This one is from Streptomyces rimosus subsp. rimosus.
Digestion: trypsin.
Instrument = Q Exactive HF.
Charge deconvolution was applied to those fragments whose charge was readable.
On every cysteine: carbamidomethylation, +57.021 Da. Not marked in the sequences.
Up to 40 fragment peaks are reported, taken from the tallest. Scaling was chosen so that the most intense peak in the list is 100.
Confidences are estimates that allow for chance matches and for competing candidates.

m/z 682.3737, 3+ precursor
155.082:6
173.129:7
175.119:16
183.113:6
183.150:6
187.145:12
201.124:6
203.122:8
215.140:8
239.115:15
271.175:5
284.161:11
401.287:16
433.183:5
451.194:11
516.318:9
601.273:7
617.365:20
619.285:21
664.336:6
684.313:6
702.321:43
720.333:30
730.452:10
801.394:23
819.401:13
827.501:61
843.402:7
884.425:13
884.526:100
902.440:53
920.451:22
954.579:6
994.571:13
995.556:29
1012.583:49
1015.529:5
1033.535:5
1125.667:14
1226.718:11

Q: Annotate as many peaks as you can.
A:
175.119 y1
401.287 y3
516.318 y4
617.365 y5
730.452 y6
827.501 y7
884.526 y8
1012.583 y9
1125.667 y10
1226.718 y11
239.115 b2
451.194 b4
619.285 b6
720.333 b7
819.401 b8
920.451 b9
1033.535 b10
271.175 y2-NH3
994.571 y9-H2O
995.556 y9-NH3
433.183 b4-H2O
601.273 b6-H2O
702.321 b7-H2O
801.394 b8-H2O
902.440 b9-H2O
1015.529 b10-H2O
155.082 internal-GP
173.129 internal-TV-CO
183.113 internal-TV-H2O
187.145 internal-TL-CO
201.124 internal-TV
215.140 internal-TL

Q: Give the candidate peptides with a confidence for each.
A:
1) HTPDPATVTLQGPLTDLLR (secure)

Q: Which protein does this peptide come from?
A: Maleylpyruvate isomerase family mycothiol-dependent enzyme (SRIMR7_28750, A0ABY3Z8P5), residues 218 to 236.